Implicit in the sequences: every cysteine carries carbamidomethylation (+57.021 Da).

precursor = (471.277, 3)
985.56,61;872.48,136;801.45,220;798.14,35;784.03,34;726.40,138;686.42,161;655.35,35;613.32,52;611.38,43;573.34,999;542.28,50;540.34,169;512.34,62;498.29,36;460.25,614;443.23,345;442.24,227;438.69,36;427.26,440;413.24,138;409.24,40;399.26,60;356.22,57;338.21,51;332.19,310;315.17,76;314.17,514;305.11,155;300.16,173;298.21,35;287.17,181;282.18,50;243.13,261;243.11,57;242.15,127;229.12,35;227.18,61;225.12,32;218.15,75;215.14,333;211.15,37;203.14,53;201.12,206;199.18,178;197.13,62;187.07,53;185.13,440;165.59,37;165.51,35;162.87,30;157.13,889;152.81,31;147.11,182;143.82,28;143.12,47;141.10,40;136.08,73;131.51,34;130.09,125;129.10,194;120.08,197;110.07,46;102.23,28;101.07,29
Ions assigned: 101.07 (imm. Q), 129.10 (y1-H2O), 130.09 (y1-NH3), 147.11 (y1), 157.13 (a2), 185.13 (b2), 187.07 (int AD), 199.18 (int IL-CO), 201.12 (y2-NH3), 215.14 (int IE-CO), 218.15 (y2), 225.12 (int IE-H2O), 227.18 (int IL), 229.12 (int DI), 242.15 (int IQ), 243.11 (int QN), 243.13 (int IE), 287.17 (y5²⁺), 298.21 (int ILA), 300.16 (int LAD), 314.17 (b3), 315.17 (y3-NH3), 332.19 (y3), 338.21 (int IEI-H2O), 356.22 (int IEI), 399.26 (a4), 409.24 (b4-H2O), 413.24 (int ILAD), 427.26 (b4), 443.23 (y4-NH3), 460.25 (y4), 512.34 (a5), 540.34 (b5), 573.34 (y5), 611.38 (b6), 686.42 (y6), 726.40 (b7), 801.45 (y7), 872.48 (y8), 985.56 (y9)
Possible sequences: {"AIEILADIIQNAK": "99%"}
Calculated mass: 1410.8082 Da
Share of listed intensity explained: 85%
Backbone bonds with an ion: 11 of 12
Source protein: Mitochondrial-processing peptidase subunit beta (PSYICH_LOCUS8300, A0A9P0CSJ0)
Protein positions: 142-154
Protein's organism: Psylliodes chrysocephalus
Order not shown by the fragments: A1-I2

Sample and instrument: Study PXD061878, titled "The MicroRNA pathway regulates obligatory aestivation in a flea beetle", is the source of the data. The biological material was derived from Psylliodes chrysocephalus. The sample: material: whole body, adult females (pool of 4). The digest was prepared with trypsin. Instrument and fragmentation method: Q Exactive, HCD.